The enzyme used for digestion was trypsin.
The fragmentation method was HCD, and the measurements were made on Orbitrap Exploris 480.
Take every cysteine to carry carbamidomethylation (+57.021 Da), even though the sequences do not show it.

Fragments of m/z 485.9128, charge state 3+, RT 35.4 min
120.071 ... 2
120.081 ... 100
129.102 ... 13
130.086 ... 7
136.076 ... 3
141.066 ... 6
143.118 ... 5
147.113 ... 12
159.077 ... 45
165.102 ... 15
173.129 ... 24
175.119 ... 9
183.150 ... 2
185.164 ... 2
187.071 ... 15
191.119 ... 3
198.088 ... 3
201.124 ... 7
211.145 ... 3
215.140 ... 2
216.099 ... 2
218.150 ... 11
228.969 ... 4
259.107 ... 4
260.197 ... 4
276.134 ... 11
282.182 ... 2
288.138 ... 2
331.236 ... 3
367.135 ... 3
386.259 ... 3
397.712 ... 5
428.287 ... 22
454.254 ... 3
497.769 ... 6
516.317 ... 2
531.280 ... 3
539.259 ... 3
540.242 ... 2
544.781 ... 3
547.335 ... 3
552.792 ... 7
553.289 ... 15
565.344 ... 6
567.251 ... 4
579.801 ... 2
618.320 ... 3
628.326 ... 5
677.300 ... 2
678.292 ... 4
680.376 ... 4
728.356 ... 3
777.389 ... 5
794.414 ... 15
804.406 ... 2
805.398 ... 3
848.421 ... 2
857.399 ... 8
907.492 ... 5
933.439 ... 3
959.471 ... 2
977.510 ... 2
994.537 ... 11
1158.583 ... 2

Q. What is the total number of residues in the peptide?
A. The peptide has 13 residues.

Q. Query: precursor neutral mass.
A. First m/z − 1.00728, then × 3: 1454.717 Da.

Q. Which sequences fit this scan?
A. DAFQSINDHPLAK
Certainty: 0.99

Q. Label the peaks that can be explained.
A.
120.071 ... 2 ?
120.081 ... 100 immonium F
129.102 ... 13 y1-H2O
130.086 ... 7 y1-NH3
136.076 ... 3 ?
141.066 ... 6 ?
143.118 ... 5 ?
147.113 ... 12 y1
159.077 ... 45 a2
165.102 ... 15 ?
173.129 ... 24 ?
175.119 ... 9 ?
183.150 ... 2 PL-CO internal
185.164 ... 2 ?
187.071 ... 15 b2
191.119 ... 3 ?
198.088 ... 3 QS-H2O internal
201.124 ... 7 y2-NH3
211.145 ... 3 PL internal
215.140 ... 2 ?
216.099 ... 2 QS internal
218.150 ... 11 y2
228.969 ... 4 ?
259.107 ... 4 ?
260.197 ... 4 ?
276.134 ... 11 FQ internal
282.182 ... 2 PLA internal
288.138 ... 2 ?
331.236 ... 3 y3
367.135 ... 3 NDH internal
386.259 ... 3 ?
397.712 ... 5 y7++
428.287 ... 22 y4
454.254 ... 3 y8++
497.769 ... 6 y9++
516.317 ... 2 ?
531.280 ... 3 ?
539.259 ... 3 ?
540.242 ... 2 ?
544.781 ... 3 ?
547.335 ... 3 ?
552.792 ... 7 y10-H2O++
553.289 ... 15 y10-NH3++
565.344 ... 6 y5
567.251 ... 4 ?
579.801 ... 2 ?
618.320 ... 3 ?
628.326 ... 5 ?
677.300 ... 2 ?
678.292 ... 4 ?
680.376 ... 4 y6
728.356 ... 3 ?
777.389 ... 5 y7-NH3
794.414 ... 15 y7
804.406 ... 2 ?
805.398 ... 3 ?
848.421 ... 2 ?
857.399 ... 8 ?
907.492 ... 5 y8
933.439 ... 3 ?
959.471 ... 2 ?
977.510 ... 2 y9-NH3
994.537 ... 11 y9
1158.583 ... 2 ?